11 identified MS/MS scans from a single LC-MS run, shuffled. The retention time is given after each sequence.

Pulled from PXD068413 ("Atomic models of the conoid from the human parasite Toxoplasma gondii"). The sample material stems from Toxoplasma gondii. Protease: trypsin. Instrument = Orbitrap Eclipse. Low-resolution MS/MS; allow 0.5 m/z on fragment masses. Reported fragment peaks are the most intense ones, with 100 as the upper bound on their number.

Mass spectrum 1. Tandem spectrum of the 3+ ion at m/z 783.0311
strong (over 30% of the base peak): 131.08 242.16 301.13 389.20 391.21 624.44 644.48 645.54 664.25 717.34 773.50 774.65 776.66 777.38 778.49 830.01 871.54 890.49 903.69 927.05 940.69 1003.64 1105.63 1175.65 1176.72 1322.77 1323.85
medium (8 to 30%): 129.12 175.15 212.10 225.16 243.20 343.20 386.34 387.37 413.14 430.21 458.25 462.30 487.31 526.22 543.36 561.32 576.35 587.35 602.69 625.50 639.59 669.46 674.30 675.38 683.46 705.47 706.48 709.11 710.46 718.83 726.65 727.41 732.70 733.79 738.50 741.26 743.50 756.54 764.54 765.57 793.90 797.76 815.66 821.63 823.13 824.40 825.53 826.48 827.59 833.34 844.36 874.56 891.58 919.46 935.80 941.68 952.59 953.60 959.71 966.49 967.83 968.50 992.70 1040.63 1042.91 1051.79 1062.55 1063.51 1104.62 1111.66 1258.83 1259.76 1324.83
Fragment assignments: a2 (131.08), y1 (175.15), b3-H2O (212.10), b4 (301.13), y3 (387.37), y4 (458.25), y5 (587.35), y17+++ (645.54), y12++ (664.25), y14++ (756.54), precursor-H2O+++ (777.38), y15++ (830.01), y16++ (903.69), y8 (952.59), y17++ (967.83)
Possible peptides:
1) ASAALQM(ox)M(ox)ANAGFVEHVEAPDR - high
Retention time: 52.0 min

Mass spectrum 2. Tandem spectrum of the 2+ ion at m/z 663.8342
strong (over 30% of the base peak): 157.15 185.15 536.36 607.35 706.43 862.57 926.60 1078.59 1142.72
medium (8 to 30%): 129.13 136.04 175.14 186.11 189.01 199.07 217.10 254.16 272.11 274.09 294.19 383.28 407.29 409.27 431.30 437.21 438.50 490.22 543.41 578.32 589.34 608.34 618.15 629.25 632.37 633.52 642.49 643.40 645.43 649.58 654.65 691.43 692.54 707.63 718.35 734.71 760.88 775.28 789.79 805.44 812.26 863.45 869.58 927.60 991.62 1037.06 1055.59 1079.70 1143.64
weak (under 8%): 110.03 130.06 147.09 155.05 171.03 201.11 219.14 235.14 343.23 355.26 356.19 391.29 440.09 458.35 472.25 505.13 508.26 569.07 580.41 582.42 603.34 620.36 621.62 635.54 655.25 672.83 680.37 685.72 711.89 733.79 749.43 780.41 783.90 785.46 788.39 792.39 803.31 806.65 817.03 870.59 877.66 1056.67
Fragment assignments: y1-H2O (129.13), Y immonium (136.04), y1 (147.09), a2 (157.15), b2 (185.15), b3-H2O (254.16), b3 (272.11), y2 (294.19), b4-H2O (383.28), y3 (407.29), b5 (458.35), y4 (536.36), y5-H2O (589.34), b6-H2O (603.34), y5 (607.35), y5 isotope (608.34), y6 (706.43), y7 (869.58), y7 isotope (870.59), y8 (926.60), y8 isotope (927.60), y9 (1055.59), y10 (1142.72), y10 isotope (1143.64)
Possible peptides:
1) ALSEGYVAELM(ox)K - high
Retention time: 50.9 min

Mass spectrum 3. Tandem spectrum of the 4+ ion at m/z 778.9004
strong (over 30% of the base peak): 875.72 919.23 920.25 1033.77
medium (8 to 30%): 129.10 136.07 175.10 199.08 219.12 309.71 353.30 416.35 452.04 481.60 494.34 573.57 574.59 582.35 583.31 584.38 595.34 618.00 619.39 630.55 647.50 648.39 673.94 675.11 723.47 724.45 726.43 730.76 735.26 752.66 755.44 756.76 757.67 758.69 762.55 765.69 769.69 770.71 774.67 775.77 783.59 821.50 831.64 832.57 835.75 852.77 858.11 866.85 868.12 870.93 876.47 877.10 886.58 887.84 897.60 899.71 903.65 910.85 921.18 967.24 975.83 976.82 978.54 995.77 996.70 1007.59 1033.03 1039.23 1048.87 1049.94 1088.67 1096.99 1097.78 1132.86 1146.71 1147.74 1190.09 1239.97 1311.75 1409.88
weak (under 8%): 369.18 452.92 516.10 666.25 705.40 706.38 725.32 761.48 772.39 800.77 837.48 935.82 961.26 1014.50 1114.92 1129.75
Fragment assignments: Y immonium (136.07), y1 (175.10), b2-NH3 (199.08), b4-NH3 (369.18), y4 (494.34), b11++ (582.35), y5 (595.34), b6-NH3 (619.39), y6 (723.47), b7 (735.26), y13++ (783.59), b16++ (852.77), y15++ (875.72), y7 (886.58), y16++ (919.23), y17++ (975.83), y27+++ (995.77), b19++ (1014.50), y18++ (1033.03), y19++ (1096.99), y20++ (1132.86), y12 (1409.88)
Possible peptides:
1) QSGLLHVNAQDLSPSRPPESLYQTGYVR - high
Retention time: 70.0 min

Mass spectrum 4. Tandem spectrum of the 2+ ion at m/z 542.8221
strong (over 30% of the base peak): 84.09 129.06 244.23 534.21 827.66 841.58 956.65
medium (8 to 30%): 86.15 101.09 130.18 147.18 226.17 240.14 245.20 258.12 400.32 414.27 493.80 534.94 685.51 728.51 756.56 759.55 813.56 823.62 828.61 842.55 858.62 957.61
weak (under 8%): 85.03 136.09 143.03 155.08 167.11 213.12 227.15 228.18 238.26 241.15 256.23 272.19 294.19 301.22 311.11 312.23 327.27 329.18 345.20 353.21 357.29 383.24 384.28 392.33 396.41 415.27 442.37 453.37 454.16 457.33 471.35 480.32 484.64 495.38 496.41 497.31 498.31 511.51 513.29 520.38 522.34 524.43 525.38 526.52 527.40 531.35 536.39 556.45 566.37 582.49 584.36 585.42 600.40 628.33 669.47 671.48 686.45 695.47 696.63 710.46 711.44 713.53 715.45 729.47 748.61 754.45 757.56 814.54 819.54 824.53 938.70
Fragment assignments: L/I immonium (86.15), a1 (101.09), y1-H2O (129.06), y1 (147.18), y2-H2O (226.17), b2-H2O (240.14), y2 (244.23), b2 (258.12), a3 (301.22), b3 (329.18), y3 (357.29), b4-NH3 (383.24), b4 (400.32), y4 (414.27), b5 (457.33), precursor-H2O++ (534.21), b7 (671.48), y7 (685.51), y7 isotope (686.45), b8-H2O (710.46), b8-NH3 (711.44), b8 (728.51), b8 isotope (729.47), y8 (756.56), y8 isotope (757.56), a9 (813.56), b9-H2O (823.62), y9 (827.66), y9 isotope (828.61), b9 (841.58), b9 isotope (842.55), y10 (956.65), y10 isotope (957.61)
Possible peptides:
1) KEAAGTLGLPK - high
Retention time: 20.1 min

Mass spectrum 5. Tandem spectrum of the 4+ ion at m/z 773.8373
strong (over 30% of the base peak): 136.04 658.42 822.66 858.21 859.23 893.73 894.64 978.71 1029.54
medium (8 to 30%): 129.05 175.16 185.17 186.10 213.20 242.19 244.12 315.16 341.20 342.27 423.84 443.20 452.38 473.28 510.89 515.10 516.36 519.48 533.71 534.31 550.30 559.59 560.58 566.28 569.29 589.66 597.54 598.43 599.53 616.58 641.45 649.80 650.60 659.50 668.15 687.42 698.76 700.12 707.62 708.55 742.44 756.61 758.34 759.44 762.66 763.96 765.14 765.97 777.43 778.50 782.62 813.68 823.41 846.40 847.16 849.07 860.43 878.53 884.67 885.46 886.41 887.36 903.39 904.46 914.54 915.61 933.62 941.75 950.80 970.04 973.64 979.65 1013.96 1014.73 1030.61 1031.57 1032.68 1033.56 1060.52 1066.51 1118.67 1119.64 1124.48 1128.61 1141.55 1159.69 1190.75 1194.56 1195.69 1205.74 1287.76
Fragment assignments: Y immonium (136.04), y1 (175.16), b3 (315.16), a5 (473.28), y4 (519.48), y7 (777.43), y7 isotope (778.50), y15++ (822.66), b8 (846.40), y16++ (858.21), y17++ (893.73), b9 (903.39), b9 isotope (904.46), y8 (914.54), y8 isotope (915.61), y19++ (978.71), y20++ (1013.96), y9 (1029.54), y9 isotope (1030.61), b21++ (1032.68), b10 (1066.51), y10 (1128.61), b12 (1194.56), b12 isotope (1195.69), b26++ or y25-H2O++ (1287.76)
Possible peptides:
1) QEGGEC(cam)GQGYAGIAATEDGLVDHGNSQTDR - high
Retention time: 56.0 min

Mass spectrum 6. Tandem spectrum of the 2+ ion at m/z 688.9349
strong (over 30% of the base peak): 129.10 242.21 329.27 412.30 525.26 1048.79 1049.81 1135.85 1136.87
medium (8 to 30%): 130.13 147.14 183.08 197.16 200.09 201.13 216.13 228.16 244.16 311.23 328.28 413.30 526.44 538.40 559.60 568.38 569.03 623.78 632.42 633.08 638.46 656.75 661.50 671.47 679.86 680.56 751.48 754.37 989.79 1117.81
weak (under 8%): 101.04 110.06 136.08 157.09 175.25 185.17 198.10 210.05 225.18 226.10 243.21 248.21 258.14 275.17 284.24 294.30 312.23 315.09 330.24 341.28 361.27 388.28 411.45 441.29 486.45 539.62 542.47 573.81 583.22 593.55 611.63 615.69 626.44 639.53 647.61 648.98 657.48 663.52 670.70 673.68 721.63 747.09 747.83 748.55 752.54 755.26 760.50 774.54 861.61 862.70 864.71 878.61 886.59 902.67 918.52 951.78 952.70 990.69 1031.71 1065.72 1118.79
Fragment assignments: H immonium (110.06), y1-H2O (129.10), y1 (147.14), b2-NH3 (225.18), b2 (242.21), y2-NH3 (258.14), y2 (275.17), b3-H2O (311.23), b3 (329.27), y3 (388.28), y4 (525.26), y4 isotope (526.44), y10-H2O++ (559.60), y10++ (568.38), b6 (626.44), y11++ (632.42), y5 (638.46), y5 isotope (639.53), precursor-H2O++ (679.86), b7-H2O (721.63), y6 (751.48), y6 isotope (752.54), y7 (864.71), y8 (951.78), b9 (989.79), b9 isotope (990.69), y9-NH3 (1031.71), y9 (1048.79), y9 isotope (1049.81), y10-H2O (1117.81), y10 (1135.85), y10 isotope (1136.87)
Possible peptides:
1) LKSPSLLLHLQK - high
Retention time: 44.7 min

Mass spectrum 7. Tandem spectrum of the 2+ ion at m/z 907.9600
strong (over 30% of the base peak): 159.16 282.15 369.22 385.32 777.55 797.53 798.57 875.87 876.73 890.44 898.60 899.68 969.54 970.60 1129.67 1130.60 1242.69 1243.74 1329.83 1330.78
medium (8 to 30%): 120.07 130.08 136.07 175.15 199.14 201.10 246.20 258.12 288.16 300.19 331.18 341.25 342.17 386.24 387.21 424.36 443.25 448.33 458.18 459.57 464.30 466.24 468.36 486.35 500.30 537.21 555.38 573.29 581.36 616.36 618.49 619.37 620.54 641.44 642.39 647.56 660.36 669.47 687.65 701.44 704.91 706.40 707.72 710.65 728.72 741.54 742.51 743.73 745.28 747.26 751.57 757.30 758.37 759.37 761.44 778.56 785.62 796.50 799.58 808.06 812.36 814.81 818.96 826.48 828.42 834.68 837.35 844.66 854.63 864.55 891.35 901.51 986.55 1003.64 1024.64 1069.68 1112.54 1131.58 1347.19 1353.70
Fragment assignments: W immonium (159.16), y1 (175.15), b2 (201.10), b3-H2O (282.15), y2 (288.16), b3 (300.19), y3 (385.32), b4-H2O (468.36), b4 (486.35), y4 (500.30), b5-H2O (555.38), b5 (573.29), y7 (797.53), y7 isotope (798.57), y14++ (808.06), b7-H2O (828.42), y8 (898.60), y9 (969.54), y10 (1129.67), y10 isotope (1130.60), y11 (1242.69), y12 (1329.83), y12 isotope (1330.78)
Possible peptides:
1) LSVWSLC(cam)ATPAEDPLR - high
Retention time: 85.1 min

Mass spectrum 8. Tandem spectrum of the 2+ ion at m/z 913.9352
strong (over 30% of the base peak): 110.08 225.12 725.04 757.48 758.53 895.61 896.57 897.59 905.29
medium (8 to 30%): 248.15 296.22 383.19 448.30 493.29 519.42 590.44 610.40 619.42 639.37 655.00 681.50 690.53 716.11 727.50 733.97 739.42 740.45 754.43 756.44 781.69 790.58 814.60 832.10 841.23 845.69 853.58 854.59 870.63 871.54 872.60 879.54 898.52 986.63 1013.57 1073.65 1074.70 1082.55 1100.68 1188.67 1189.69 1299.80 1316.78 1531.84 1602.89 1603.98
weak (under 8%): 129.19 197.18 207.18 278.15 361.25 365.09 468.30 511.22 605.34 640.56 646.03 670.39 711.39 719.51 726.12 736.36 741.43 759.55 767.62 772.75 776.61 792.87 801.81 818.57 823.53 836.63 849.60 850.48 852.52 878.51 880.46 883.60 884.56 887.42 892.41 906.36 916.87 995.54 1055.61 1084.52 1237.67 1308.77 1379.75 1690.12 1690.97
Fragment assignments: y1-H2O (129.19), a2 (197.18), b2-H2O (207.18), b2 (225.12), y2 (248.15), b3-H2O (278.15), b3 (296.22), y3 (361.25), b4-H2O (365.09), b4 (383.19), y4 (448.30), b5-H2O (493.29), b5 (511.22), y5 (519.42), y6 (590.44), b12++ (619.42), b6 (639.37), b6 isotope (640.56), b13++ (655.00), b14++ (690.53), b15-H2O++ (725.04), y7 (727.50), b15++ (733.97), b7-H2O (736.36), b7 (754.43), y15-H2O++ (757.48), b16++ (790.58), y8 (814.60), b8-H2O (823.53), b17++ or b8 (841.23), y17++ (845.69), precursor-H2O++ (905.29), y10 (986.63), b10-H2O (995.54), b10 (1013.57), y11-H2O (1055.61), y11 (1073.65), y11 isotope (1074.70), b11-H2O (1082.55), b11 (1100.68), y12 (1188.67), y12 isotope (1189.69), b12 (1237.67), b13 (1308.77), y13 (1316.78), b14 (1379.75), y15 (1531.84), y16 (1602.89), y16 isotope (1603.98)
Possible peptides:
1) HSASQQDSATSHAASLTK - high
Retention time: 13.7 min

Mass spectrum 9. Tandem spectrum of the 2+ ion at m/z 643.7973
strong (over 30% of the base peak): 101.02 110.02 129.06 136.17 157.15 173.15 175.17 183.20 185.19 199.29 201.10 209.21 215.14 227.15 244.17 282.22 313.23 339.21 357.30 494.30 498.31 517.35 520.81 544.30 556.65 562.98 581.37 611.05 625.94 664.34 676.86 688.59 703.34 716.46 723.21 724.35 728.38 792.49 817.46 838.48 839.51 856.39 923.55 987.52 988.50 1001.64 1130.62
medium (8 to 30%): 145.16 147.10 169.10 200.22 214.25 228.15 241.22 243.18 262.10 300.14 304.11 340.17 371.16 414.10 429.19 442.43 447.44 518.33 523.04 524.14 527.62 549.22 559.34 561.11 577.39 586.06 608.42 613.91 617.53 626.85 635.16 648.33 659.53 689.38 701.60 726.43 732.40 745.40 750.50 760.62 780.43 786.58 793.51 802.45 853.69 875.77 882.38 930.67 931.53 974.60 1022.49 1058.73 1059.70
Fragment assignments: y1-H2O (157.15), a2 (173.15), y1 (175.17), b2-H2O (183.20), b2 (201.10), b3-H2O (282.22), b3 (300.14), y8++ (494.30), y4 (524.14), b5 (559.34), y5 (581.37), y6 (728.38), b7-H2O (745.40), y7 (856.39), y8 (987.52), y8 isotope (988.50)
Possible peptides:
1) LSVMQFGM(ox)SDR - high
Retention time: 53.5 min

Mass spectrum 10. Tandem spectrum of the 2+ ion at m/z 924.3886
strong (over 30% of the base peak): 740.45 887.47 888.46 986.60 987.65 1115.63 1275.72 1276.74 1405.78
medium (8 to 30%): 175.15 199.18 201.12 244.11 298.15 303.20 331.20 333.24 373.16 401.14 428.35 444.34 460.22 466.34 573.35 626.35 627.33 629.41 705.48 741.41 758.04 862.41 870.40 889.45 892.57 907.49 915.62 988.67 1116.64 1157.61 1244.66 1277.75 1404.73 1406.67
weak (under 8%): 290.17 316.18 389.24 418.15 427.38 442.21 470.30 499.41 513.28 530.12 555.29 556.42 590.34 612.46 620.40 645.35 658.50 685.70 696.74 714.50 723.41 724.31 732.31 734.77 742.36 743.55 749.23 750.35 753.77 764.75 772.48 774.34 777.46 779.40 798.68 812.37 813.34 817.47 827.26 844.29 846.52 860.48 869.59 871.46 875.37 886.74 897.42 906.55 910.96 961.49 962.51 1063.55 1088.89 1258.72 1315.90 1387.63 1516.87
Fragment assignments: y1 (175.15), b2 (201.12), b3-H2O (298.15), y2 (303.20), b3 (316.18), b4-NH3 (427.38), b4 (444.34), y3 (466.34), b5-H2O (555.29), b5-NH3 (556.42), b5 (573.35), y4 (626.35), y4 isotope (627.33), y9-H2O++ (629.41), y5-NH3 (723.41), y5 (740.45), y5 isotope (741.41), y11-H2O++ (758.04), b7 (862.41), y6-NH3 (870.40), y6-NH3 isotope (871.46), y6 (887.47), y6 isotope (888.46), precursor-H2O++ (915.62), b8 (961.49), y7 (986.60), y7 isotope (987.65), y8 (1115.63), y8 isotope (1116.64), y9 (1275.72), y9 isotope (1276.74), y10-NH3 (1387.63), y10 (1404.73)
Possible peptides:
1) LSDQEC(cam)EVFNC(cam)YQR - high
Retention time: 51.3 min

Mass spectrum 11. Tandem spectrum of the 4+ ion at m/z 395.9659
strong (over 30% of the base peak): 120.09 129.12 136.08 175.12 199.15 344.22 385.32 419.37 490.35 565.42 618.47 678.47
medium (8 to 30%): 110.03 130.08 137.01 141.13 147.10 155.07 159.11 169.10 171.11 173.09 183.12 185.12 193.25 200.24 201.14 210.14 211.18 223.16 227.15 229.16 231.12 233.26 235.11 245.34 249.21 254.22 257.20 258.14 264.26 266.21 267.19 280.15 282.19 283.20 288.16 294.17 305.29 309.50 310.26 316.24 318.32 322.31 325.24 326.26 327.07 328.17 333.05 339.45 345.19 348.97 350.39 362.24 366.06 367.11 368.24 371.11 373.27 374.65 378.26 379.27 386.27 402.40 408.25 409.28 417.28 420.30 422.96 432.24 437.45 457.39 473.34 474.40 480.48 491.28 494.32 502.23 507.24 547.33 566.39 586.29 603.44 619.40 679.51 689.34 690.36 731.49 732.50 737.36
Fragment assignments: F immonium (120.09), Y immonium (136.08), b2-NH3 (169.10), y1 (175.12), y2 (322.31), b4 (344.22), y3 (419.37), y3 isotope (420.30), y7++ (422.96), y4-NH3 or b9-H2O++ (473.34), y8++ (480.48), y4 (490.35), b5 (507.24), y5 (618.47), y6 (731.49), y6 isotope (732.50), b7 (737.36)
Possible peptides:
1) KGSAYDDLLKAPFR - high
Retention time: 56.3 min